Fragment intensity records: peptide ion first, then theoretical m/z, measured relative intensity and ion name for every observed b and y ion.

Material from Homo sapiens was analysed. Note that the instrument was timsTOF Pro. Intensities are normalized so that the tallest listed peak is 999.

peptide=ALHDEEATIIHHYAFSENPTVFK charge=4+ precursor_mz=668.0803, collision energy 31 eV
[294.181, 223] = y2
[322.187, 446] = b3
[383.672, 702] = b7++
[393.250, 270] = y3
[437.214, 246] = b4
[494.297, 190] = y4
[534.772, 366] = y9++
[591.350, 999] = y5
[684.339, 423] = b12++
[695.299, 353] = b6
[705.393, 286] = y6
[720.351, 716] = y12++
[765.870, 356] = b13++
[766.337, 303] = b7
[801.389, 246] = b14++
[834.436, 320] = y7
[845.423, 356] = y14++
[867.384, 233] = b8
[874.923, 276] = b15++
[901.965, 220] = y15++
[921.468, 256] = y8
[982.961, 203] = b17++
[988.007, 213] = y17++
[1039.982, 226] = b18++
[1068.536, 280] = y9
[1093.552, 200] = b10
[1139.573, 103] = y10
[1230.611, 110] = b11
[1367.670, 166] = b12
[1530.734, 30] = b13

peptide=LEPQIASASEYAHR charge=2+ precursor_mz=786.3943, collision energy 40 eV
[243.134, 436] = b2
[312.178, 432] = y2
[383.215, 452] = y3
[468.245, 321] = b4
[546.278, 246] = y4
[581.329, 436] = b5
[652.366, 250] = b6
[675.321, 674] = y5
[739.398, 428] = b7
[762.353, 706] = y6
[833.390, 539] = y7
[920.422, 963] = y8
[991.459, 999] = y9
[1104.543, 690] = y10
[1232.602, 250] = y11
[1329.655, 234] = y12
[1397.670, 79] = b13

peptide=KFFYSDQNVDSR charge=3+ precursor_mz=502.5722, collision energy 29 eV
[262.151, 999] = y2
[377.178, 482] = y3
[423.239, 194] = b3
[476.246, 622] = y4
[586.302, 163] = b4
[590.289, 302] = y5
[673.334, 438] = b5
[718.348, 194] = y6
[788.361, 200] = b6
[833.375, 269] = y7
[916.420, 380] = b7
[1030.463, 377] = b8

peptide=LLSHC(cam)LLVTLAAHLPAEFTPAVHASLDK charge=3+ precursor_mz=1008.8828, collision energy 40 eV
[451.266, 764] = b4
[468.770, 520] = b8++
[611.355, 974] = b11++
[715.403, 596] = b13++
[771.945, 772] = b14++
[837.465, 764] = b7
[920.511, 747] = b17++
[937.510, 562] = y9
[994.045, 865] = b18++
[1044.569, 999] = b19++
[1045.057, 806] = y20++
[1221.702, 487] = b11
[1314.669, 235] = y12
[1482.759, 663] = y14
[1595.843, 965] = y15

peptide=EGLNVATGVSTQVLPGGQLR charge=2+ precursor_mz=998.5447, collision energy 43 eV
[473.283, 317] = y4
[513.267, 552] = b5
[530.305, 347] = y5
[584.304, 411] = b6
[627.357, 999] = y6
[685.352, 235] = b7
[740.441, 417] = y7
[742.373, 635] = b8
[839.510, 588] = y8
[841.441, 370] = b9
[967.568, 464] = y9
[1068.616, 264] = y10
[1155.648, 264] = y11
[1254.716, 617] = y12
[1256.648, 159] = b13
[1311.738, 505] = y13
[1369.732, 141] = b14
[1412.786, 306] = y14
[1483.823, 270] = y15
[1582.891, 835] = y16

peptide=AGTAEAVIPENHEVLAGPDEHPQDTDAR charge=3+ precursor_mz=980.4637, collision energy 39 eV
[246.156, 999] = y2
[501.230, 335] = b6
[600.299, 192] = b7
[640.779, 49] = y11++
[713.383, 423] = b8
[761.350, 401] = y14++
[802.369, 318] = y7
[1114.004, 187] = y20++
[1170.546, 472] = y21++
[1347.618, 357] = b26++

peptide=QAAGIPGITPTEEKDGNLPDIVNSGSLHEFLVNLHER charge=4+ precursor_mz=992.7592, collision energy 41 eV
[441.246, 588] = b5
[554.305, 793] = y4
[647.339, 999] = y10++
[767.416, 598] = y6
[1088.561, 891] = y19++
[1416.717, 108] = y25++

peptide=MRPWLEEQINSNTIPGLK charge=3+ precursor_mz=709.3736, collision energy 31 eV
[414.271, 641] = y4
[535.758, 999] = b8++
[592.300, 842] = b9++
[628.403, 732] = y6
[684.365, 530] = b5
[742.446, 353] = y7
[800.383, 504] = b13++
[813.408, 272] = b6
[829.478, 439] = y8
[942.450, 363] = b7
[943.521, 303] = y9
[1056.605, 282] = y10
[1070.509, 288] = b8
[1183.593, 131] = b9

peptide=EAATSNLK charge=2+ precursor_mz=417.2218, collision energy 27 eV
[260.197, 583] = y2
[374.240, 385] = y3
[461.272, 542] = y4
[562.320, 999] = y5
[633.357, 162] = y6
[704.394, 760] = y7